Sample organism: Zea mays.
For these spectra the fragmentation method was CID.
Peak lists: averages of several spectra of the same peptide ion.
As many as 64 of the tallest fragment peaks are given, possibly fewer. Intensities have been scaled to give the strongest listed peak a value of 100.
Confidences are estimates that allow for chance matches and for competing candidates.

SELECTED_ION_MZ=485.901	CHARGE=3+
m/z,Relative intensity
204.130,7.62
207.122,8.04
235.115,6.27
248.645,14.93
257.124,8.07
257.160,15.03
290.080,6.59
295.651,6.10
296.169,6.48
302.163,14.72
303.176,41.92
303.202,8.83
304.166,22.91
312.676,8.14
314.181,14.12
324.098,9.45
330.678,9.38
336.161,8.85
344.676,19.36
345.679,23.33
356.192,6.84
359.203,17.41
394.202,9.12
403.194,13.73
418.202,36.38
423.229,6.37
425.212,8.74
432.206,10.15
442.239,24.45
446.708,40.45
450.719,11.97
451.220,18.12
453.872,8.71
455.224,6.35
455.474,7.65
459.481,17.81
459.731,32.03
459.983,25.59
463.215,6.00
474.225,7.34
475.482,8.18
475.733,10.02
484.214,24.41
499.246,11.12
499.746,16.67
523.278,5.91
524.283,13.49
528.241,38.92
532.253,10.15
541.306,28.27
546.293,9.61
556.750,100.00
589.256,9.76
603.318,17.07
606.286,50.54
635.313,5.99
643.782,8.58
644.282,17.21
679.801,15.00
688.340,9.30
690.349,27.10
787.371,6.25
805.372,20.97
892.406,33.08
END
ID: VMIGYSDSGKDAGR, confident, 99%
Calculated monoisotopic mass: 1454.6824 Da
Share of listed intensity explained: 39%
Bonds covered: 9 of 13
From protein: Phosphoenolpyruvate carboxylase 2 (PEP4, P51059)
Position in protein: 593-606
Taxon: Zea mays
Ion assignments: y3 = 303.18, y4 = 418.20, y5 = 546.29, y6 = 603.32, y6²⁺ = 302.16, y7 = 690.35, y7²⁺ = 345.68, y8 = 805.37, y8²⁺ = 403.19, y9 = 892.41, y9²⁺ = 446.71, y10²⁺ = 528.24, y11²⁺ = 556.75, y8-H2O = 787.37